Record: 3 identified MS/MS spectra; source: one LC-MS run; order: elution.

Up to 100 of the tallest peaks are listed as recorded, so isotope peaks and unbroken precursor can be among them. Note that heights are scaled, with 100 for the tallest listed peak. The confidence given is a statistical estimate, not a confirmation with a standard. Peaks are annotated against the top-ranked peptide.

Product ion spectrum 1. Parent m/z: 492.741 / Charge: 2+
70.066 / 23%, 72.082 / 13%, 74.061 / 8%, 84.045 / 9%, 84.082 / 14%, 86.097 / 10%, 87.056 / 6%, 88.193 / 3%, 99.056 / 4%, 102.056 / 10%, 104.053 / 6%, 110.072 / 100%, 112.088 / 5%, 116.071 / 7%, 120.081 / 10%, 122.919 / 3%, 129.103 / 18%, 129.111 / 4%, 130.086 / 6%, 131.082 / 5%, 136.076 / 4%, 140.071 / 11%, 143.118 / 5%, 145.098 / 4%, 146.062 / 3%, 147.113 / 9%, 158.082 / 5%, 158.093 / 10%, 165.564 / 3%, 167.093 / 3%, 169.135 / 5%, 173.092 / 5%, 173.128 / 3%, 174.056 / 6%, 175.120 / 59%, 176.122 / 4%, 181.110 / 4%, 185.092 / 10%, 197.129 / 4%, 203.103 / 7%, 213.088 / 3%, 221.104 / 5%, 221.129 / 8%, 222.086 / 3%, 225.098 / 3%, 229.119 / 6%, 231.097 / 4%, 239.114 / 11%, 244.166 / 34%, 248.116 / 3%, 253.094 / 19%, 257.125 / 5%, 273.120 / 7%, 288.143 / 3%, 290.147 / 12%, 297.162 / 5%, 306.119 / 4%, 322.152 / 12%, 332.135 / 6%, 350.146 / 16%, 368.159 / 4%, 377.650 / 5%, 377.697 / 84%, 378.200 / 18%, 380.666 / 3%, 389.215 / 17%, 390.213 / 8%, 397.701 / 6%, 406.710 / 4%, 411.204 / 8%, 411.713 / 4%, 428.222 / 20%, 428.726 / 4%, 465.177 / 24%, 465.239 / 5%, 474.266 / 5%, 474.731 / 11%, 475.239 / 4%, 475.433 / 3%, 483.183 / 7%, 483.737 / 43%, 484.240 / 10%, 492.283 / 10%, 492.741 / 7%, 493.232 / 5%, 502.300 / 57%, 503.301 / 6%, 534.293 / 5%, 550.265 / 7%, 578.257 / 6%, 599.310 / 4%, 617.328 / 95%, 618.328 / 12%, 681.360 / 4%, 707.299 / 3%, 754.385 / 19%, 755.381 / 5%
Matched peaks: Imm-V 72.082, Imm-T 74.061, Imm-E-H2O 84.045, Imm-L/I 86.097, a1 102.056, Imm-H 110.072, Imm-R-NH3 112.088, y1-NH3 158.093, y1 175.120, y1 isotope 176.122, a2 203.103, b2-H2O 213.088, int(TH-H2O) 221.104, int(HD-CO) 225.098, int(DL) 229.119, b2 231.097, int(TH) 239.114, int(HD) 253.094, y2-NH3 273.120, y2 290.147, b3-H2O 350.146, b3 368.159, y6++ 377.697, y6++ isotope 378.200, y3 389.215, y7++ 428.222, y7++ isotope 428.726, b4-H2O 465.177, b4 483.183, prec-H2O++ 483.737, prec-H2O++ isotope 484.240, prec++ 492.741, y4 502.300, y4 isotope 503.301, b5-H2O 578.257, y5-H2O 599.310, y5 617.328, y5 isotope 618.328, y6 754.385
Call: ETHDLVDR, almost certain, 99%
Share of listed intensity explained: 67% | From protein: 3'-phosphoadenylylsulfate reductase (FUG_LOCUS605, A0A4E9E4Z9) | Neutral mass: 983.467 Da

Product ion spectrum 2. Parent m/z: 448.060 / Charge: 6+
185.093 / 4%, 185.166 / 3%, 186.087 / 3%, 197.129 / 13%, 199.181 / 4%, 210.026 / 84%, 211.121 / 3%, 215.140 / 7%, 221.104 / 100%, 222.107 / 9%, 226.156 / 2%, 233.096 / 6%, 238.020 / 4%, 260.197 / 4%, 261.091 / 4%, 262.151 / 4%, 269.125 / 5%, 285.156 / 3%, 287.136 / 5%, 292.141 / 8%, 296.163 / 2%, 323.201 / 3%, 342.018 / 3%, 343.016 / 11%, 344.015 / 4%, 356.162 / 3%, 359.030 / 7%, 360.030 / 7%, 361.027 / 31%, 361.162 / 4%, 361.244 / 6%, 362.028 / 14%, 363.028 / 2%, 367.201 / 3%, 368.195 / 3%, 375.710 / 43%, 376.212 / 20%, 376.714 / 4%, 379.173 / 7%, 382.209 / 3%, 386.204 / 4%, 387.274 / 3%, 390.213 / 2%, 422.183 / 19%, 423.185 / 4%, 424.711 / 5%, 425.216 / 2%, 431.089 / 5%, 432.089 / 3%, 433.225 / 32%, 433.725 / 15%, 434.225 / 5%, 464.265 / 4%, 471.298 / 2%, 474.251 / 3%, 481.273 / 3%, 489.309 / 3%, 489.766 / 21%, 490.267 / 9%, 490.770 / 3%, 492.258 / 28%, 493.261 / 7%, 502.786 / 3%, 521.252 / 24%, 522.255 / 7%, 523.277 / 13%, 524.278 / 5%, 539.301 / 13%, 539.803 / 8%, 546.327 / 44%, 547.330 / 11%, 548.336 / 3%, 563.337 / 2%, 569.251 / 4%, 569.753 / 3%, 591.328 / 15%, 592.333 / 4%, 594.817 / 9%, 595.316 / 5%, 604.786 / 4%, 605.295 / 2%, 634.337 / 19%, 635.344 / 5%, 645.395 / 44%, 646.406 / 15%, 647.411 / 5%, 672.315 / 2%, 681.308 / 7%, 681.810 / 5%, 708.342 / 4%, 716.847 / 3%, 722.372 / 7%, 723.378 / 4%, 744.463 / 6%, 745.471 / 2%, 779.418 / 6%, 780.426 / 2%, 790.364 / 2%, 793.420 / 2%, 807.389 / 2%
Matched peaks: a2 215.140, int(GVQ) 285.156, b3-H2O 296.163, y6-NH3++ 367.201, y6++ 375.710, y6++ isotope 376.212, y6++ 2nd isotope 376.714, int(KEGA) 386.204, y7-NH3++ 424.711, y7-NH3++ isotope 425.216, y7++ 433.225, y7++ isotope 433.725, y7++ 2nd isotope 434.225, y8++ 489.766, y8++ isotope 490.267, y8++ 2nd isotope 490.770, y4 523.277, y4 isotope 524.278, y9++ 539.301, y9++ isotope 539.803, y10-NH3++ 594.817, y10-NH3++ isotope 595.316, b13-H2O++ 681.308, b13-H2O++ isotope 681.810
Call: EIAQDHNKEGAEGVQVIDARPHNR, highly likely, 90%
Share of listed intensity explained: 25% | From protein: Rhodanese domain-containing protein (FUG_LOCUS289738, A0A2H3GCZ0) | Neutral mass: 2682.316 Da

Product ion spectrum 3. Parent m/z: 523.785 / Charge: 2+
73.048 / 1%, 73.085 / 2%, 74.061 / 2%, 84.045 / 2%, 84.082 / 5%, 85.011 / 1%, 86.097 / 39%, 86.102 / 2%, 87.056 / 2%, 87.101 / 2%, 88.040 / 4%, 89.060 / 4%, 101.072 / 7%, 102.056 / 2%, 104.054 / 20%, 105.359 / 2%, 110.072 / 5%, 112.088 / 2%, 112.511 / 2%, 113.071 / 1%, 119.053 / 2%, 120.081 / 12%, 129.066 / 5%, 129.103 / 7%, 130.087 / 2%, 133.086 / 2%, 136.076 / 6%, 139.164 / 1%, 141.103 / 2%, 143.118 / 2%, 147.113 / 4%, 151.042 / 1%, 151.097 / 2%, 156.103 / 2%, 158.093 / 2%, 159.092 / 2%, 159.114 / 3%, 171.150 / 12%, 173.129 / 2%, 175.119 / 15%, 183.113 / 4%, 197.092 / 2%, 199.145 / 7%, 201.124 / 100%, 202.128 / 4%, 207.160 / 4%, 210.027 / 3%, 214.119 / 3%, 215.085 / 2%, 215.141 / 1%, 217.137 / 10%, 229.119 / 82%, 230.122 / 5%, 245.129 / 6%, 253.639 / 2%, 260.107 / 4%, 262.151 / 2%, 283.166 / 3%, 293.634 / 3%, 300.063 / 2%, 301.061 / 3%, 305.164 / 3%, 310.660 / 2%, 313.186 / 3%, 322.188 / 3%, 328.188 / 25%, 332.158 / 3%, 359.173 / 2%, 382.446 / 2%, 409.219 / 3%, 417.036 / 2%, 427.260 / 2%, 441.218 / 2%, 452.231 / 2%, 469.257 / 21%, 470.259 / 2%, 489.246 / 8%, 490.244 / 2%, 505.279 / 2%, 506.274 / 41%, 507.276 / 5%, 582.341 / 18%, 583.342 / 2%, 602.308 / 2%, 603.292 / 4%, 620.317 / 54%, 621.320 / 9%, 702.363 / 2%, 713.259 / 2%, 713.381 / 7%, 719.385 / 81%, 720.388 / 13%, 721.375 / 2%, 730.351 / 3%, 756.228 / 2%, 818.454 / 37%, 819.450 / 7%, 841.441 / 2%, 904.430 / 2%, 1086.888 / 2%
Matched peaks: Imm-L/I 86.097, Imm-N 87.056, Imm-L/I isotope 87.101, a1 88.040, Imm-R-NH3 112.088, Imm-F 120.081, y1-NH3 158.093, int(VV-CO) 171.150, y1 175.119, int(VV) 199.145, a2 201.124, a2 isotope 202.128, int(VN) 214.119, b2 229.119, b2 isotope 230.122, int(PF) 245.129, y4++ 253.639, y2 262.151, y5++ 310.660, int(VVN) 313.186, b3 328.188, int(NPF) 359.173, y3 409.219, b4 427.260, y4-NH3 489.246, y4 506.274, y4 isotope 507.276, y5-H2O 602.308, y5-NH3 603.292, y5 620.317, y5 isotope 621.320, y6-NH3 702.363, y6 719.385, y6 isotope 720.388, y7 818.454, y7 isotope 819.450
Call: DLVVNPFSR, almost certain, 99%
Share of listed intensity explained: 72% | From protein: Rho-GTPase-activating protein 8 (FUG_LOCUS343184, A0A2H3HU55) | Neutral mass: 1045.555 Da

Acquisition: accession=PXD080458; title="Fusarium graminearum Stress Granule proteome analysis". The biological material was derived from Fusarium graminearum. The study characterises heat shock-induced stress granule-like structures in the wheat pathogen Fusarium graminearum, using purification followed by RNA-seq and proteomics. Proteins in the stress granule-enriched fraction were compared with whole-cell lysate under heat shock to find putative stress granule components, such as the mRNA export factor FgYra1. Conditions of this sample: extract: stress granule-enriched fraction. The protein sample was treated with trypsin for digestion. The experiment used Q Exactive as its mass spectrometer.